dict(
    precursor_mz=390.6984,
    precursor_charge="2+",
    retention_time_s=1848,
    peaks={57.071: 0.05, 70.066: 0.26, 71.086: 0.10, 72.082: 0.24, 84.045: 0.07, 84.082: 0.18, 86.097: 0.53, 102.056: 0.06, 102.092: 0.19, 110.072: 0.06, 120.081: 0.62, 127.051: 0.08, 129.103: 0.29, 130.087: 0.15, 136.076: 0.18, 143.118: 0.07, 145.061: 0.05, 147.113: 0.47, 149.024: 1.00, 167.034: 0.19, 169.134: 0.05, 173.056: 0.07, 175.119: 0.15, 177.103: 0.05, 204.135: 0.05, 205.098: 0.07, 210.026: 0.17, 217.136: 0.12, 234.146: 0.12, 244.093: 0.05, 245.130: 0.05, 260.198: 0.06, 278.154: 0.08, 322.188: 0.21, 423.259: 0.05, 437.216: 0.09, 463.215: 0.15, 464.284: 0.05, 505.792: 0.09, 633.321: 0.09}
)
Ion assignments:
| m/z | ion |
|---|---|
| 147.113 | y_1 |
| 234.146 | y_2 |
| 463.215 | y_5 |
| 633.321 | y_7 |
| 205.098 | b_2 |
| 129.103 | y_1-H2O |
| 130.087 | y_1-NH3 |
| 177.103 | a_2 |
| 84.082 | imm K-NH3 |
| 86.097 | imm L/I |
| 120.081 | imm F |
Proposed peptide: FGIGGDSK
Reliability: 99%
Runners-up: none close
Modifications: none; Chemical formula: C34H53N9O12; Explained intensity: 41%; Bonds covered: 5 of 7; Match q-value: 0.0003; Protein match: DNA-(apurinic or apyrimidinic site) endonuclease (Esi_0002_0179, D7FQ59); Organism: Ectocarpus siliculosus; Neutral mass: 779.382 Da; Residues whose order the peaks leave open: G4-D6

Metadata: Sample origin: Ectocarpus siliculosus. Protease for the digest: trypsin. Instrument and fragmentation method: Q Exactive HF-X, HCD.